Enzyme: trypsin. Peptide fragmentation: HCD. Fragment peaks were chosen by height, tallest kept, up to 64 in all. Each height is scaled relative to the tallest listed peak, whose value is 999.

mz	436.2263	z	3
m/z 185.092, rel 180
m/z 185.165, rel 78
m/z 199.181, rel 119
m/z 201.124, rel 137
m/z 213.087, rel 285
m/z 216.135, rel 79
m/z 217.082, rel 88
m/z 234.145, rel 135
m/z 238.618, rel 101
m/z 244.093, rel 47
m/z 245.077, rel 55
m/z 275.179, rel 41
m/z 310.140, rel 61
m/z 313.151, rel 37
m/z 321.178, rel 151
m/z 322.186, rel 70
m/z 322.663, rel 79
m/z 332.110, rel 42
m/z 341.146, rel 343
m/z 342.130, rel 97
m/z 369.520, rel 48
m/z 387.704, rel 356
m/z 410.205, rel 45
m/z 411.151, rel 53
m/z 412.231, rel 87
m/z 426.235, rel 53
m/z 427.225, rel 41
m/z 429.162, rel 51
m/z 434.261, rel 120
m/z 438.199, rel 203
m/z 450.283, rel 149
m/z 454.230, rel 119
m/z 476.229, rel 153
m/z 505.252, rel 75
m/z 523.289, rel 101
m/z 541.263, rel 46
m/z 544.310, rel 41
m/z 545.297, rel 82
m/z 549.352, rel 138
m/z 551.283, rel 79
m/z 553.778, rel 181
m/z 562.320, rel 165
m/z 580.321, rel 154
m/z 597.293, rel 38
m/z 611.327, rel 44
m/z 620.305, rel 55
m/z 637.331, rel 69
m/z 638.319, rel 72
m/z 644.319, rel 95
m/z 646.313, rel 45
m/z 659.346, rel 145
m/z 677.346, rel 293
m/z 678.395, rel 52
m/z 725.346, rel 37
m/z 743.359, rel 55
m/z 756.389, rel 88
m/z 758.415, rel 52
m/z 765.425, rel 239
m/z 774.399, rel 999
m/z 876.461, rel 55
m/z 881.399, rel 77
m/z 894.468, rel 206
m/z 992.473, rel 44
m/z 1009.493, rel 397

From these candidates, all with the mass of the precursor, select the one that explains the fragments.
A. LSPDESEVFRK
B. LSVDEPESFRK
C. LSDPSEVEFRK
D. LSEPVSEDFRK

Option: A; peptide: LSPDESEVFRK.

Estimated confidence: very high
Interpreted peaks:
y3+	450.283
y4+	549.352
y4++	275.179
y5+	678.395
y6+	765.425
y7+	894.468
y8+	1009.493
y8++	505.252
y9++	553.778
y9+++	369.520
y10++	597.293
b2+	201.124
y7-H2O+	876.461
y8-NH3+	992.473
internal DES	332.110
internal PDE	342.130
internal SPDE	429.162